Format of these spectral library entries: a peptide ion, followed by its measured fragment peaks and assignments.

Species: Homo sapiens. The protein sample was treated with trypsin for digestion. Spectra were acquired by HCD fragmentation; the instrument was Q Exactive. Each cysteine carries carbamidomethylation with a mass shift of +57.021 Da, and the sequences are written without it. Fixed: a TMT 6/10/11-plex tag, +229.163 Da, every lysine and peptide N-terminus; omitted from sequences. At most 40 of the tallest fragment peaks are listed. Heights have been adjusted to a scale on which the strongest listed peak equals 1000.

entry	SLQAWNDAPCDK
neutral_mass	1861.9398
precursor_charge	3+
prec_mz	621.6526
| peak_mz | INTENSITY | assignment |
| :--- | :--- | :--- |
| 120.081 | 123 |  |
| 136.076 | 97 |  |
| 159.092 | 736 | W immonium |
| 175.119 | 72 |  |
| 176.160 | 66 |  |
| 187.087 | 129 |  |
| 230.077 | 94 | internal ND |
| 230.096 | 127 | internal PC-CO |
| 230.170 | 683 | tag ion |
| 248.180 | 181 |  |
| 258.091 | 72 | internal PC |
| 258.123 | 104 | internal AW |
| 317.202 | 197 | b1 |
| 367.229 | 75 |  |
| 374.696 | 367 | y4++ |
| 376.275 | 720 | y1 |
| 382.103 | 85 |  |
| 399.130 | 86 |  |
| 402.291 | 79 | a2 |
| 416.157 | 73 | internal WND |
| 430.286 | 302 | b2 |
| 447.313 | 137 |  |
| 491.302 | 419 | y2 |
| 508.252 | 150 |  |
| 514.299 | 71 |  |
| 522.769 | 97 |  |
| 530.350 | 153 | a3 |
| 557.386 | 314 |  |
| 558.345 | 909 | b3 |
| 601.387 | 135 | a4 |
| 612.354 | 73 | b4-NH3 |
| 629.382 | 1000 | b4 |
| 651.333 | 597 | y3 |
| 748.386 | 876 | y4 |
| 787.468 | 77 | a5 |
| 815.459 | 85 | b5 |
| 819.424 | 71 | y5 |
| 853.420 | 71 |  |
| 1044.531 | 293 | b7 |
| 1115.574 | 67 | b8 |
Posterior probability: 99%

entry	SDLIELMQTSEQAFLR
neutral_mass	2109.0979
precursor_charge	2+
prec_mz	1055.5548
| peak_mz | INTENSITY | assignment |
| :--- | :--- | :--- |
| 120.081 | 166 | F immonium |
| 136.076 | 60 |  |
| 138.055 | 110 |  |
| 175.119 | 274 | y1 |
| 188.160 | 62 |  |
| 213.087 | 66 |  |
| 230.170 | 628 | tag ion |
| 248.181 | 146 |  |
| 289.207 | 98 | a1 |
| 317.203 | 131 | b1 |
| 360.245 | 81 |  |
| 376.276 | 169 |  |
| 432.229 | 1000 | b2 |
| 517.318 | 88 | a3 |
| 545.314 | 545 | b3 |
| 630.404 | 76 | a4 |
| 634.367 | 130 | y5 |
| 658.401 | 247 | b4 |
| 759.447 | 71 | a5 |
| 787.441 | 498 | b5 |
| 854.430 | 129 |  |
| 889.949 | 62 |  |
| 900.526 | 261 | b6 |
| 951.488 | 86 | y8 |
| 995.987 | 101 |  |
| 1031.561 | 144 | b7 |
| 1047.044 | 81 | prec-NH3++ |
| 1079.547 | 120 | y9 |
| 1145.073 | 67 |  |
| 1159.620 | 85 | b8 |
| 1210.589 | 170 | y10 |
| 1323.675 | 173 | y11 |
| 1452.712 | 212 | y12 |
| 1565.797 | 89 | y13 |
| 1678.874 | 100 | y14 |
| 1679.891 | 161 | y14 iso1 |
| 1794.918 | 65 |  |
| 1952.977 | 114 |  |
| 1955.989 | 150 |  |
| 1956.987 | 196 |  |
Posterior probability: 99%

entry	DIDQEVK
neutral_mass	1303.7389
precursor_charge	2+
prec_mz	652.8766
| peak_mz | INTENSITY | assignment |
| :--- | :--- | :--- |
| 136.076 | 68 |  |
| 173.150 | 109 |  |
| 175.119 | 131 |  |
| 186.153 | 46 |  |
| 188.160 | 45 |  |
| 230.170 | 872 | tag ion |
| 248.181 | 151 |  |
| 273.212 | 154 |  |
| 288.203 | 116 |  |
| 345.197 | 789 | b1 |
| 376.276 | 646 | y1 |
| 408.724 | 44 |  |
| 415.249 | 77 |  |
| 430.286 | 154 | a2 |
| 458.280 | 142 | b2 |
| 475.308 | 65 |  |
| 475.343 | 324 | y2 |
| 546.291 | 89 |  |
| 557.806 | 96 |  |
| 573.308 | 1000 | b3 |
| 604.386 | 184 | y3 |
| 619.361 | 43 |  |
| 643.870 | 97 | prec-H2O++ |
| 673.371 | 96 | a4 |
| 701.366 | 308 | b4 |
| 709.354 | 68 |  |
| 715.420 | 121 | y4-NH3 |
| 732.446 | 389 | y4 |
| 802.418 | 143 | a5 |
| 830.408 | 549 | b5 |
| 847.472 | 197 | y5 |
| 901.482 | 76 | a6 |
| 929.476 | 188 | b6 |
| 947.491 | 41 |  |
| 960.559 | 178 | y6 |
| 1075.576 | 151 |  |
| 1132.618 | 129 |  |
| 1147.618 | 398 |  |
| 1149.629 | 248 |  |
| 1150.626 | 912 |  |
Posterior probability: 95%